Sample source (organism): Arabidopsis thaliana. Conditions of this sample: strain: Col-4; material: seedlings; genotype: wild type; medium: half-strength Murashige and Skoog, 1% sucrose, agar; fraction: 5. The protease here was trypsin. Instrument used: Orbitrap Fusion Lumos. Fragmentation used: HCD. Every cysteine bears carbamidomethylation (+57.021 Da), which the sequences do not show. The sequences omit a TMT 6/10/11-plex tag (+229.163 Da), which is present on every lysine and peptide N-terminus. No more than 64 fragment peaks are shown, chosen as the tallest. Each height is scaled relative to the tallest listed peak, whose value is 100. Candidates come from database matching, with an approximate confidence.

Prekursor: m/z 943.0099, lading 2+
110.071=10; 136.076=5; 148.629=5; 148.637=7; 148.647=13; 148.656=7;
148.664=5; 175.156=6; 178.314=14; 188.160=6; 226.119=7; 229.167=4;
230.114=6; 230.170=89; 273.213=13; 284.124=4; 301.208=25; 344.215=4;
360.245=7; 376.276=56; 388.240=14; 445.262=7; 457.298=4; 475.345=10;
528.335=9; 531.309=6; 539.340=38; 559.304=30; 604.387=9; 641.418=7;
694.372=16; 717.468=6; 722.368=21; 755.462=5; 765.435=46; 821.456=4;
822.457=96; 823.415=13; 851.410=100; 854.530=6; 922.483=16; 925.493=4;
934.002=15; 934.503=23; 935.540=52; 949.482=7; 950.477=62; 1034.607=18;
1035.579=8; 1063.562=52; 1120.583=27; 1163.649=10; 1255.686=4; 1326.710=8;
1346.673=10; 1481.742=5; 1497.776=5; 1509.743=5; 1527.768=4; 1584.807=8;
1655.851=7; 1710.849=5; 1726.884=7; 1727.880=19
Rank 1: ASGNYEVLGPEYK
Posterior probability: 99%
PTMs: only the fixed ones; Monoisotopic mass: 1884.0035 Da; Share of listed intensity explained: 80%; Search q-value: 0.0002; Observed mass: 1884.005 Da; Order not fixed by the main ion series: P10-E11
Peak assignments: {"851.410": "b6", "822.457": "y5", "230.170": "cleaved tag", "950.477": "b7", "376.276": "y1", "1063.562": "b8", "935.540": "y6", "765.435": "y4", "539.340": "y2", "559.304": "b4", "1120.583": "b9", "301.208": "b1", "934.503": "precursor-NH3 2+", "722.368": "b5", "1034.607": "y7", "922.483": "a7", "694.372": "a5", "934.002": "precursor-H2O 2+", "388.240": "b2", "823.415": "a6", "273.213": "a1", "1346.673": "b11", "1163.649": "y8", "1326.710": "y9", "1584.807": "y12", "445.262": "b3", "360.245": "a2", "531.309": "a4", "1497.776": "y11", "1481.742": "a12", "136.076": "imm. Y", "1509.743": "b12", "284.124": "internal-GPE"}